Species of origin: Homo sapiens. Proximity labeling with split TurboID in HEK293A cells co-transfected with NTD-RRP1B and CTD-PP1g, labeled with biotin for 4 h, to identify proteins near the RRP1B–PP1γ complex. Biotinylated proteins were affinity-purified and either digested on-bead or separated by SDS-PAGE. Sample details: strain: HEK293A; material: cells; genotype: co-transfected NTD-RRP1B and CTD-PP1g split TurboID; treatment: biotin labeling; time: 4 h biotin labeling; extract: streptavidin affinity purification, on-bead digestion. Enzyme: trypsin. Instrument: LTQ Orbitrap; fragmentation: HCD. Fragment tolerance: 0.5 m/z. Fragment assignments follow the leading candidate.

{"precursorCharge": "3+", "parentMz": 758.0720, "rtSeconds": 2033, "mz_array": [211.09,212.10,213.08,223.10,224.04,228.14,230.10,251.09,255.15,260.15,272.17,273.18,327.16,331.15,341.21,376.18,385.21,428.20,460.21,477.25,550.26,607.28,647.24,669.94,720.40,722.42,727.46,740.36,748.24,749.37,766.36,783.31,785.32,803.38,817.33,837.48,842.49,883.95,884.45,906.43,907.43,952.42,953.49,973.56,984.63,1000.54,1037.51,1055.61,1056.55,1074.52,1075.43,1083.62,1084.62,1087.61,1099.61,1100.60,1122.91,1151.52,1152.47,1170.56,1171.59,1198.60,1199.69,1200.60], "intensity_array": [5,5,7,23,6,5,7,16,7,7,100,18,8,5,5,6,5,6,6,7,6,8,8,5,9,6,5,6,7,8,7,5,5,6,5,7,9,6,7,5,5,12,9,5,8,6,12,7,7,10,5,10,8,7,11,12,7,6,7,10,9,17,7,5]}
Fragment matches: 272.17 = y2; 647.24 = y5; 748.24 = y6; 1074.52 = y9; 213.08 = b2; 952.42 = b8; 1099.61 = b9; 1198.60 = b10; 255.15 = y2-NH3; 953.49 = b8 M+1; 1075.43 = y9 M+1; 1199.69 = b10 M+1
What it could be:
#1 DPIDRIIEFVPTKTPYDPR (near certain)
Mods: none; Calculated monoisotopic mass: 2271.1899 Da; From protein: Acetyl-CoA carboxylase 1 (ACACA, Q13085); Residues: 1917-1935; Species: Homo sapiens; Precursor neutral mass: 2271.194 Da; Stretches of unproven order: D1-P2, I3-E8, P11-K13, P15-D17, P18-R19